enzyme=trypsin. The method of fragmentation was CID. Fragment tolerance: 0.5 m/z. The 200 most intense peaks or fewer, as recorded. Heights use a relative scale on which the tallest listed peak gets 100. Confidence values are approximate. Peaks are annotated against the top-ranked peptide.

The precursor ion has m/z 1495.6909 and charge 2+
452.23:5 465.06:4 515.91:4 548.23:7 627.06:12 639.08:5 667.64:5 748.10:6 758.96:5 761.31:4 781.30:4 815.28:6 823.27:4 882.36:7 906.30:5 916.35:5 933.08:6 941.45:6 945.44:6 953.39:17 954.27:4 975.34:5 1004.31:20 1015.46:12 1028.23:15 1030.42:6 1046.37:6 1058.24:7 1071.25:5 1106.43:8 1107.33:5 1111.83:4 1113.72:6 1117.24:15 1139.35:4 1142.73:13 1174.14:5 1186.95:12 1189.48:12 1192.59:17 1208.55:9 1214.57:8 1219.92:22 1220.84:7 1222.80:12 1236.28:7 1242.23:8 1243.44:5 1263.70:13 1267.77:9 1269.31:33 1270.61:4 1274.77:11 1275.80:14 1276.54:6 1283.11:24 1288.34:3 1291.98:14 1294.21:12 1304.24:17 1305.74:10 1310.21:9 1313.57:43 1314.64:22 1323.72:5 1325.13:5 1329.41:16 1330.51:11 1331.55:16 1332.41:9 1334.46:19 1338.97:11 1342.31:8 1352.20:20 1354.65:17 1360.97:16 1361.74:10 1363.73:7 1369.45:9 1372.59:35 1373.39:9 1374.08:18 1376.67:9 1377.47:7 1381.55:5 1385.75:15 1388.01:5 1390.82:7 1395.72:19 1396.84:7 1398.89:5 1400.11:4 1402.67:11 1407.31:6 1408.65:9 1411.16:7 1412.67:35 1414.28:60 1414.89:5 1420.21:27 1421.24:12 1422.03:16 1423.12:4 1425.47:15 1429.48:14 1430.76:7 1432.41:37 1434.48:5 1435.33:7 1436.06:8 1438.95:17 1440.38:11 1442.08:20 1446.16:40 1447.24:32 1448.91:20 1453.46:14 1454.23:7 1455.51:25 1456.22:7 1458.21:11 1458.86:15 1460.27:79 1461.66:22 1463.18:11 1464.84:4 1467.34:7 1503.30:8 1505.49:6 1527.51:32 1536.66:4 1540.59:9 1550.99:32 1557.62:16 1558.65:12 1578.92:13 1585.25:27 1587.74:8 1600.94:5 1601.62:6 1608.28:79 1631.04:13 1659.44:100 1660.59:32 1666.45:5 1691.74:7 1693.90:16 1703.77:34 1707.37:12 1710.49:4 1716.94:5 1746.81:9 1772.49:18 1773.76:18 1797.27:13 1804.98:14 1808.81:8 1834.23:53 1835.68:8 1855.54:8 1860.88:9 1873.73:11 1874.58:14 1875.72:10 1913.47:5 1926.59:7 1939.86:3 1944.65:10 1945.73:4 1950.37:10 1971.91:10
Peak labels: 953.39 (y8+) | 1269.31 (y11+ +NDS) | 1372.59 (y12+ +C) | 1659.44 (y15+ +CAL) | 1772.49 (y16+ +I) | 1873.73 (y17+ +T) | 1944.65 (y18+ +A) | 1460.27 (y27++) | 1046.37 (b10+) | 1117.24 (b11+ +A) | 1331.55 (b13+ +TI) | 1434.48 (b14+ +C) | 1505.49 (b15+ +A) | 1835.68 (b18+ +LCN) | 1855.54 (y17-H2O+) | 1926.59 (y18-H2O+) | 916.35 (b9-NH3+) | 1028.23 (b10-H2O+) | 1313.57 (b13-H2O+) | 1601.62 (b16-NH3+) | 1703.77 (b17-H2O+) | 954.27 (y8+ isotope) | 1314.64 (b13-H2O+ isotope) | 1332.41 (b13+ isotope) | 1660.59 (y15+ isotope) | 1874.58 (y17+ isotope) | 1945.73 (y18+ isotope)
Sequence: AGQYDGLVELATICALCNDSSLDFNETK, 0.60